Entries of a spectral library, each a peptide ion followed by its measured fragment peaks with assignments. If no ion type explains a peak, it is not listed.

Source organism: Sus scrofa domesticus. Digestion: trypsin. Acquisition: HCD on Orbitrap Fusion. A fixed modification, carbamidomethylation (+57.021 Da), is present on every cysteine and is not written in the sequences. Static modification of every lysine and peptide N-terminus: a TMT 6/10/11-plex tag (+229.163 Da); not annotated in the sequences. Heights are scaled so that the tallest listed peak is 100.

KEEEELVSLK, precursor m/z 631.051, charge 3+
102.055 6 [imm(E)]
230.170 100 [cleaved tag]
376.276 79 [y1]
423.260 6 [b3++]
487.783 10 [b4++]
489.361 23 [y2]
552.304 47 [b5++]
576.393 29 [y3]
608.846 28 [b6++]
625.051 5 [precursor-H2O+++]
658.379 11 [b7++]
675.462 12 [y4]
692.892 8 [b8-H2O++]
701.897 8 [b8++]
1103.602 6 [b5]
Match probability: 99%